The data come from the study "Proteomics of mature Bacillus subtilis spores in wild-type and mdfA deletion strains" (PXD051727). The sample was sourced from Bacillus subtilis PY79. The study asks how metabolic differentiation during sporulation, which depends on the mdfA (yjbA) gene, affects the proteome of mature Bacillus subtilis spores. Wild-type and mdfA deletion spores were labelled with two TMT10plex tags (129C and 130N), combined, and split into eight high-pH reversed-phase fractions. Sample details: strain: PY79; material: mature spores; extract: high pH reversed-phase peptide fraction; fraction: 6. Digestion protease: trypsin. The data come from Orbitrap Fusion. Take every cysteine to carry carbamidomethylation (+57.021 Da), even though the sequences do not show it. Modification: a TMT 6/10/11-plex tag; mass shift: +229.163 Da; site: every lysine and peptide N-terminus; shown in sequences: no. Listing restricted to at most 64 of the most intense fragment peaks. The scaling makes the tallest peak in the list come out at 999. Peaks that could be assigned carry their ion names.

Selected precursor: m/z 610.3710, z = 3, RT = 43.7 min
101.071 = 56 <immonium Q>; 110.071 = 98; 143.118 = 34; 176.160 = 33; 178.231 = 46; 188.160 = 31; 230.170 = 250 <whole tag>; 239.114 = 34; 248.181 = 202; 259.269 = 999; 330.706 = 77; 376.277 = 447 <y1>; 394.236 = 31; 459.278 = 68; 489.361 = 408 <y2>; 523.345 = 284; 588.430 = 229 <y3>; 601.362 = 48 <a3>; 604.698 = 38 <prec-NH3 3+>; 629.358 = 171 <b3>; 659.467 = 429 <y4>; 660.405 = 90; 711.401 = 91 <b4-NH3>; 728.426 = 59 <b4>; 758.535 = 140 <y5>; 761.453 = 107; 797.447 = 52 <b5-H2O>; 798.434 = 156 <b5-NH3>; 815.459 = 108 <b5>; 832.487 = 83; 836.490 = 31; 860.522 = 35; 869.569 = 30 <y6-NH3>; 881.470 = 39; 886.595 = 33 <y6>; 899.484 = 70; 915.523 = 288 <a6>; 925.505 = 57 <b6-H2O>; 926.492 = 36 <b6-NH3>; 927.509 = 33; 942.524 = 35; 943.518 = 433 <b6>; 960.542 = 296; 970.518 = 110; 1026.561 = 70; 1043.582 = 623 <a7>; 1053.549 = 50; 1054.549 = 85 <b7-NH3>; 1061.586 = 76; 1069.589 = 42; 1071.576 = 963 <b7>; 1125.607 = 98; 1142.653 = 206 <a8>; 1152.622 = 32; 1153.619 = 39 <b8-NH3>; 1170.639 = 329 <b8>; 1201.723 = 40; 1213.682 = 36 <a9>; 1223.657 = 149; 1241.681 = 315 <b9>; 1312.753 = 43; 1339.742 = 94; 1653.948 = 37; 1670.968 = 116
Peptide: RNEVSQQVAVLK
Confidence in the match: high, 99%
Competing matches: nothing close
Theoretical neutral mass: 1828.0936 Da
Precursor error: -1.3 ppm
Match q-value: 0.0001
Protein: Serine--tRNA ligase (serS, P37464)
Position in protein: 52-63
Observed mass: 1828.091 Da